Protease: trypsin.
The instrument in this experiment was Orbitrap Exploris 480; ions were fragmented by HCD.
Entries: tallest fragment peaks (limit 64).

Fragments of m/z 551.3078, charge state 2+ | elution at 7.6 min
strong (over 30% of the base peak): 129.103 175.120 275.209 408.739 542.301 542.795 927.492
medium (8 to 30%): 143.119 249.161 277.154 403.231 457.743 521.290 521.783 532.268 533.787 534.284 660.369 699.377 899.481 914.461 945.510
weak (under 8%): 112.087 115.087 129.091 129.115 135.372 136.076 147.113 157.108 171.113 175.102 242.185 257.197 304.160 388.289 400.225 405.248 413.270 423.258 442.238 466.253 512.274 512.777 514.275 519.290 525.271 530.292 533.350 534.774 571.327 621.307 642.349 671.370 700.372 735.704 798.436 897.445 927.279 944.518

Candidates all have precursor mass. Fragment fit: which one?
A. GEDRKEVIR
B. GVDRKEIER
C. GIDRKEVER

The answer is C, GIDRKEVER. Series b and y, matched ions: 2 for A, 5 for B and 12 for C.

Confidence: 0.99
Peak labels:
imm R-NH3 112.087
imm R 129.115
a2 143.119
y1-H2O 157.108
b2 171.113
y1 175.120
b5-NH3++ 277.154
y2 304.160
y6-NH3++ 400.225
y3 403.231
y6++ 408.739
b4 442.238
y7-NH3++ 457.743
y7++ 466.253
y8-NH3++ 514.275
y4 532.268
precursor-H2O++ 542.301
precursor-NH3++ 542.795
y5-H2O 642.349
y5 660.369
b6 699.377
b7 798.436
y7-NH3 914.461
b8 927.492